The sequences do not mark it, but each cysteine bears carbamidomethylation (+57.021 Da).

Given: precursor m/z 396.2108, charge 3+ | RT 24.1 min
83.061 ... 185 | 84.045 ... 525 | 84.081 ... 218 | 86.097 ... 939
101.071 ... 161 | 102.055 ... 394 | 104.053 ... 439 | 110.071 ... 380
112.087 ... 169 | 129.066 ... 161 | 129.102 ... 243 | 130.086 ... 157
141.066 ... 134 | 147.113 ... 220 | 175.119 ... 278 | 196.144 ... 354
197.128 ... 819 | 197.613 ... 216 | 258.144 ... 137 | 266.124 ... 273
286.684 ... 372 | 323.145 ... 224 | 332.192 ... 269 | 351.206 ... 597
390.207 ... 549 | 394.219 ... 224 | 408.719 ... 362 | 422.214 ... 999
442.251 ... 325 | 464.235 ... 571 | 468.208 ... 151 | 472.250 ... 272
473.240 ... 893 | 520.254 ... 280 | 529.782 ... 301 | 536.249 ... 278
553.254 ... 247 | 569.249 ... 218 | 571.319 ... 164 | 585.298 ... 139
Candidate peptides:
- QLEDEIQRR [very strong, 99%]
Modifications: none
Elemental formula: C48H83N17O18
Bonds covered: 6 of 8
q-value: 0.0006
Source protein: Periplakin (PPL, A0A671V0I1)
Protein positions: 899-907
Taxon: Sparus aurata
Measured neutral mass: 1185.611 Da
Assignments: 175.119 y1, 286.684 y4++, 351.206 y5++, 408.719 y6++, 473.240 y7++, 529.782 y8++, 442.251 y3-NH3, 464.235 y7-H2O++, 468.208 b4-H2O, 101.071 a1, 390.207 p-H2O+++, 84.045 imm E-H2O, 86.097 imm L/I, 102.055 imm E, 112.087 imm R-NH3

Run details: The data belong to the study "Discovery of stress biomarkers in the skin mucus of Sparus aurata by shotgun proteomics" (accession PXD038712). This sample is of Sparus aurata origin. The sample: material: skin mucus; treatment: hypoxia. Protease for the digest: trypsin. Data were collected on Q Exactive.